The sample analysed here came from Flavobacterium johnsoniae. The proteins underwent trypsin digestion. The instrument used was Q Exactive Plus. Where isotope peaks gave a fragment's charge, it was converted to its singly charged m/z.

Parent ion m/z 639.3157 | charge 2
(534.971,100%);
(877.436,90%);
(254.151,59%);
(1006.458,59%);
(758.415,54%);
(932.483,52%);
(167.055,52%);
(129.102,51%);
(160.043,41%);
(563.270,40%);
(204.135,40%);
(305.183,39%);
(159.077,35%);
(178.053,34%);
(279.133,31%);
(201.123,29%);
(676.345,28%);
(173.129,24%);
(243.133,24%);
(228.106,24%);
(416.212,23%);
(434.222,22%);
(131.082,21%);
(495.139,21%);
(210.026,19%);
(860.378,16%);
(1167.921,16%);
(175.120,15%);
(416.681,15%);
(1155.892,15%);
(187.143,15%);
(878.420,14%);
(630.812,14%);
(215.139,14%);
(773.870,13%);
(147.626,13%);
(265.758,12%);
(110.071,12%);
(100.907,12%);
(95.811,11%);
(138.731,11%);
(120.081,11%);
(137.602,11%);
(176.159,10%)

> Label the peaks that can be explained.
- y8, 877.44
- b3-H2O, 254.15
- y9, 1006.46
- y5, 563.27
- y2, 204.14
- y3, 305.18
- b2, 159.08
- y6, 676.35
- y4-H2O, 416.21
- y4, 434.22
- a2, 131.08
- parent-NH3²⁺, 630.81

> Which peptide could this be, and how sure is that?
{"ASLENSLEETKG": 0.99}

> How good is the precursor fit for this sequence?
Calculated m/z 639.3146 implies an error of +1.7 ppm.

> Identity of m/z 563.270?
The ion y5 gives the peak at m/z 563.270; it corresponds to the last 5 residues (EETKG), charge 1+.